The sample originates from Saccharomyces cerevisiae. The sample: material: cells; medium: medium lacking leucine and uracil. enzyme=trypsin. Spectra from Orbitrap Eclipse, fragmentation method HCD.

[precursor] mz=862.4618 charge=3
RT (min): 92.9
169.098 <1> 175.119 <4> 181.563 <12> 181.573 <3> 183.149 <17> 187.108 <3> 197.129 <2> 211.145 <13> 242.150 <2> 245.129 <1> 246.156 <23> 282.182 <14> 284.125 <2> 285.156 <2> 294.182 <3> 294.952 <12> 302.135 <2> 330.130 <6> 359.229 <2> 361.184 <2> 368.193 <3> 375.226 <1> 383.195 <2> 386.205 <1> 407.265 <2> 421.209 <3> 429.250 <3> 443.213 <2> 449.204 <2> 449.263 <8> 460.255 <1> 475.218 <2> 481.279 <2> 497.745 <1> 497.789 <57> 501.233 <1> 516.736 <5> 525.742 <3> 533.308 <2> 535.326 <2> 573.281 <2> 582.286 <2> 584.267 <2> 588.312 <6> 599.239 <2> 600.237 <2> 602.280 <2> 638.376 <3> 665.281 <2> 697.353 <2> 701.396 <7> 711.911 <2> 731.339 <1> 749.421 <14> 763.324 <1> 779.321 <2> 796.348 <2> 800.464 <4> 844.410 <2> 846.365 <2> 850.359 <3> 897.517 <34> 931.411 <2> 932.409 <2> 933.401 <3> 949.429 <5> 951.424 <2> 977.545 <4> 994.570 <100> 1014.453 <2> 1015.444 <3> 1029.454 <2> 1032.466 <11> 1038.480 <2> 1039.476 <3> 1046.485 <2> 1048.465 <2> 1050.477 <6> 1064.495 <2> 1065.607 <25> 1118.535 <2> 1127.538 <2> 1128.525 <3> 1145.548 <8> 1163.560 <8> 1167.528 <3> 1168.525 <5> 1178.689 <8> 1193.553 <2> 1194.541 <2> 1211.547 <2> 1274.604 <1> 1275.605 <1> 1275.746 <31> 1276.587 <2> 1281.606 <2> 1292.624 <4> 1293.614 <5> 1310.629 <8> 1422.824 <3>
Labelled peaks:
y9: 994.570
y9^2: 497.789
y8: 897.517
y12: 1275.746
y10: 1065.607
y2: 246.156
internal PI-CO: 183.149
internal PIA: 282.182
internal PI: 211.145
b9-H2O: 1032.466
y8^2: 449.263
b10-H2O: 1145.548
y11: 1178.689
b10: 1163.560
b11: 1310.629
y6: 701.396
b9: 1050.477
y5: 588.312
b9-H2O^2: 516.736
b8: 949.429
b11-NH3: 1293.614
y7: 800.464
y9-NH3: 977.545
b11-H2O: 1292.624
y1: 175.119
b2: 187.108
internal NK[Acetyl]T-H2O: 368.193
y12^2: 638.376
b9^2: 525.742
a4: 421.209
internal FPIA: 429.250
internal PPV: 294.182
y13: 1422.824
b10-H2O^2: 573.281
b3: 302.135
b8^2: 475.218
internal PPVL: 407.265
internal PPVLQ: 535.326
y10^2: 533.308
b7: 779.321
internal LQ: 242.150
b3-H2O: 284.125
y13^2: 711.911
b6: 665.281
b10^2: 582.286
b8-NH3: 932.409
b4: 449.204
internal NK[Acetyl]: 285.156
b8-H2O: 931.411
internal PV: 197.129
y3: 361.184
internal NK[Acetyl]T: 386.205
internal SENK[Acetyl]: 501.233
y4: 460.255
internal FP: 245.129
b2-H2O: 169.098
Peptide: VSDFSENK[Acetyl]TLFPIAPPVLQVDAR - 99%
PTMs: acetylation on K8
Monoisotopic mass: 2584.3537 Da
Cleavages seen: 20 of 22
Source protein: Probable ATP-dependent RNA helicase DHR1 (ECM16, Q04217)
Measured neutral mass: 2584.364 Da
Residues the ladder does not order: V1-S2, S5-E6